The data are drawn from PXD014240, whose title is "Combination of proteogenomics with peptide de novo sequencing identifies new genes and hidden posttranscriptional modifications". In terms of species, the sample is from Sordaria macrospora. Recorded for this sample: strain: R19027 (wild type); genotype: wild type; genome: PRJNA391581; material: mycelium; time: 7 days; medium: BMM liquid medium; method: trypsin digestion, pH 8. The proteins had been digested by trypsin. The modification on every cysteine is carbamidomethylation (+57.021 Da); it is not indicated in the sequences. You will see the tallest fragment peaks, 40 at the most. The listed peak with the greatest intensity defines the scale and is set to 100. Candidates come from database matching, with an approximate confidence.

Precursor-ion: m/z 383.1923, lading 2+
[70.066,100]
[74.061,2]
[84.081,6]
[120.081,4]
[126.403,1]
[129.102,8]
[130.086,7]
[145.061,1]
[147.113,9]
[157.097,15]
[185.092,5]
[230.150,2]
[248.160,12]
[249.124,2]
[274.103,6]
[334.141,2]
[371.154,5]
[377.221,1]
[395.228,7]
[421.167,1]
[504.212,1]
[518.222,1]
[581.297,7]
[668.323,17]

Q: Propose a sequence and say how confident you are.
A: PSGEFTK
Estimated confidence: very strong
Runners-up: none in contention

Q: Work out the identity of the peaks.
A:
imm. P: 70.066
imm. T: 74.061
imm. K-NH3: 84.081
imm. F: 120.081
y1-H2O: 129.102
y1-NH3: 130.086
int. SG: 145.061
y1: 147.113
a2: 157.097
b2: 185.092
y2-H2O: 230.150
y2: 248.160
int. FT: 249.124
int. SGE: 274.103
int. GEF: 334.141
b4: 371.154
y3-H2O: 377.221
y3: 395.228
b5: 518.222
y5: 581.297
y6: 668.323

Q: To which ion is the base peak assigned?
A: Peak m/z 70.066 -> imm. P: the immonium ion of proline.

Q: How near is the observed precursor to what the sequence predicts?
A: Calc. m/z 383.1925, error -0.6 ppm.

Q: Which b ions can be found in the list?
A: b2, b4 and b5.

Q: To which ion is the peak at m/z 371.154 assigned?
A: You are looking at b4 at m/z 371.154, which corresponds to the first 4 residues (PSGE), charge 1+.